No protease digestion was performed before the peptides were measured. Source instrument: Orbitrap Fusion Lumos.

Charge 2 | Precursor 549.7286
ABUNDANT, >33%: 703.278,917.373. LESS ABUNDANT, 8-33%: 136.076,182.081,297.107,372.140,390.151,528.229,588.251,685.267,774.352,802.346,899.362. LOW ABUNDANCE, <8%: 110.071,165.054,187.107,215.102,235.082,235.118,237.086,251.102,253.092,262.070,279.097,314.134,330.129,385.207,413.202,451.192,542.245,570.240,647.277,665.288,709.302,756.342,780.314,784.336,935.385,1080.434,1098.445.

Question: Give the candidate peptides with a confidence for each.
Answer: HDHPTDVDY
Probability: 0.99

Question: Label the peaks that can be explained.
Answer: 182.08 is y1, 297.11 is y2, 709.30 is y6, 253.09 is b2, 390.15 is b3, 588.25 is b5, 703.28 is b6, 802.35 is b7, 917.37 is b8, 279.10 is y2-H2O, 235.08 is b2-H2O, 372.14 is b3-H2O, 570.24 is b5-H2O, 685.27 is b6-H2O, 784.34 is b7-H2O, 899.36 is b8-H2O, 774.35 is a7, 1098.45 is precursor, 187.11 is int. DV-CO, 215.10 is int. DV, 235.12 is int. HP, 314.13 is int. PTD, 330.13 is int. DVD, 413.20 is int. PTDV, 451.19 is int. DHPT, 528.23 is int. PTDVD, 110.07 is immonium H, 136.08 is immonium Y

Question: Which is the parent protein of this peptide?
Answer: Pescadillo homolog (PES1, O00541, Homo sapiens), residues 209 to 217.